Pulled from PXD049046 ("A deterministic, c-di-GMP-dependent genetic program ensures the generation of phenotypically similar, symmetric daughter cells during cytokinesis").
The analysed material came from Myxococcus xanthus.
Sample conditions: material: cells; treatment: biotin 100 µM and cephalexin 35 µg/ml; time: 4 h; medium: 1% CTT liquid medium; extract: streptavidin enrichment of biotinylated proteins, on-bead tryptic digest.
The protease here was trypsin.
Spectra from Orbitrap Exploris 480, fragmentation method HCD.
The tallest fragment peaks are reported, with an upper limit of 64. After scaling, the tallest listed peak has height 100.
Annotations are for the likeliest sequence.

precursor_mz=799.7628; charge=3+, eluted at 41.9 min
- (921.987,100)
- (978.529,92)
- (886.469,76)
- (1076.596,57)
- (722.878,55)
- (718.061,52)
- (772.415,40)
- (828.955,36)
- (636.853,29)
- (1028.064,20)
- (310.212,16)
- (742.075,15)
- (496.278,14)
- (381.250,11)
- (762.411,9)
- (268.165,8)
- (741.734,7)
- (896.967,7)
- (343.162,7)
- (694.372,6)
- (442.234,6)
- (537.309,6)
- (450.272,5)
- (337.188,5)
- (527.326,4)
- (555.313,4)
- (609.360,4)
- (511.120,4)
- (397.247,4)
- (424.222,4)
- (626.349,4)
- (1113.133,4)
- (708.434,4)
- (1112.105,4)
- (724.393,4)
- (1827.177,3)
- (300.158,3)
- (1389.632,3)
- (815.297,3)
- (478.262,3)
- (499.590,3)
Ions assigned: y(12)++ (636.853); y(13)++ (694.372); y(14)++ (722.878); y(15)++ (772.415); y(16)++ (828.955); y(17)++ (886.469); y(18)++ (921.987); y(19)++ (978.529); y(20)++ (1028.064); y(21)++ (1076.596); y(21)+++ (718.061); b(4)+ (343.162); b(5)+ (442.234); b(6)+ (555.313); b(7)+ (626.349); b(5)-H2O+ (424.222); b(6)-H2O+ (537.309); int(APV) (268.165); int(LAD) (300.158); int(PVL) (310.212); int(APVL) (381.250); int(PVLAD) (496.278); int(PVLADL) (609.360)
Sequences that fit:
#1 SSAPVLADLVGDGVESAVSQALRR (confidence 90%)
PTMs: none
Calculated monoisotopic mass: 2396.2660 Da
Bond coverage: 10 of 23